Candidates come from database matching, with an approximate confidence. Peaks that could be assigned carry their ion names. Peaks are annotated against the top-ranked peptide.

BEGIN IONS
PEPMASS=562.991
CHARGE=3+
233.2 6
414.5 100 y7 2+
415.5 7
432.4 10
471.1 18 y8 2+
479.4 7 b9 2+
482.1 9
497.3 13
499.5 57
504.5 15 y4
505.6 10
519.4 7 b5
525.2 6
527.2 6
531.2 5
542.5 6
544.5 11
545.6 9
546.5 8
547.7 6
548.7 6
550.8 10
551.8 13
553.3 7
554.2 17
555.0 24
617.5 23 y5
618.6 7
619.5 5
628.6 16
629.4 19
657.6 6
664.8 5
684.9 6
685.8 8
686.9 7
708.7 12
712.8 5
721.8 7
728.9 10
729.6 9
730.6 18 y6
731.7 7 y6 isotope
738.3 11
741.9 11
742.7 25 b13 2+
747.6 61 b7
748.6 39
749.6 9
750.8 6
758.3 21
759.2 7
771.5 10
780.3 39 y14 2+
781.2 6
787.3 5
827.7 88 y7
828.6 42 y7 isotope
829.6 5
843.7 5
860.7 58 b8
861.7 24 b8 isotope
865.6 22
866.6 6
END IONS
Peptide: KSVGFVEIPLLYHGK
Estimated confidence: 0.99
Lower-ranked matches: none found
PTMs: none
Formula: C81H127N19O20
Calculated monoisotopic mass: 1685.9505 Da
Explained intensity: 50%
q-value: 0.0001
Observed mass: 1685.951 Da
Residues whose order the peaks leave open: S2-F5, V6-E7, Y12-H13, G14-K15

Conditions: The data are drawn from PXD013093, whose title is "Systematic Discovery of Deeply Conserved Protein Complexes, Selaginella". Taxon: Selaginella moellendorffii. Experimental condition: run type: fraction series; material: green tissue; extract: native protein extract, size exclusion chromatography; fraction: SEC fraction 26. The protease here was trypsin. Data were collected on Orbitrap Fusion Lumos. Fragment tolerance: 0.5 m/z.